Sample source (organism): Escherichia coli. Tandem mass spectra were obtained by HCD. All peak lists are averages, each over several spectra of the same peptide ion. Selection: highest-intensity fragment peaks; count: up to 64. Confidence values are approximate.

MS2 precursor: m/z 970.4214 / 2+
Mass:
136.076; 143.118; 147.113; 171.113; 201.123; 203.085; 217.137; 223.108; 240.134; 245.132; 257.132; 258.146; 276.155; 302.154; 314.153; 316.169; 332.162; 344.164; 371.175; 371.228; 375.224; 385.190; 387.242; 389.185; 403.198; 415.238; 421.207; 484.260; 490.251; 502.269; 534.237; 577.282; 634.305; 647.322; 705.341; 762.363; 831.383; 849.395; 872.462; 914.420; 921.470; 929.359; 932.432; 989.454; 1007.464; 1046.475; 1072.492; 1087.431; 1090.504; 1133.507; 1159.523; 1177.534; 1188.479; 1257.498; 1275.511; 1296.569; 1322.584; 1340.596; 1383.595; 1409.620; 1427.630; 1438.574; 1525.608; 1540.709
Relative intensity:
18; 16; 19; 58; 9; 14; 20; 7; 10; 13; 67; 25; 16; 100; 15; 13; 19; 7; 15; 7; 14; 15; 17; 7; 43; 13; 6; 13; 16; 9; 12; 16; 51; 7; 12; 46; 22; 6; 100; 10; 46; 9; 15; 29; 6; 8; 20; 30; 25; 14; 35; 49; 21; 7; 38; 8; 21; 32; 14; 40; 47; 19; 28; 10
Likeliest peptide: VAMLSYSTGTS[Phospho]GAGSDVEK (confidence 75%); alternatively VAMLSYSTGT[Phospho]SGAGSDVEK (confidence 20%)
The doubt is over which residue is modified.
Protein: Phosphate acetyltransferase (pta, P0A9M8)
Location: 586-604
Taxon: Escherichia coli
Identified fragments under the best match:
- 136.076: imm. Y
- 143.118: a2
- 147.113: y1
- 171.113: b2
- 201.123: int(LS)
- 203.085: int(AM)
- 217.137: int(ML-28)
- 245.132: int(ML)
- 258.146: y2-18
- 276.155: y2
- 302.154: b3
- 314.153: int(MLS-18)
- 316.169: int(AML)
- 332.162: int(MLS)
- 375.224: y3
- 387.242: a4
- 403.198: int(AMLS)
- 415.238: b4
- 484.260: b5-18
- 490.251: y4
- 502.269: b5
- 577.282: y5
- 634.305: y6
- 647.322: b6-18
- 705.341: y7
- 762.363: y8
- 831.383: y9-98
- 929.359: y9
- 932.432: y10-98
- 989.454: y11-98
- 1087.431: y11
- 1090.504: y12-98
- 1177.534: y13-98
- 1188.479: y12
- 1257.498: y13-18
- 1275.511: y13
- 1340.596: y14-98
- 1427.630: y15-98
- 1438.574: y14
- 1525.608: y15
- 1540.709: y16-98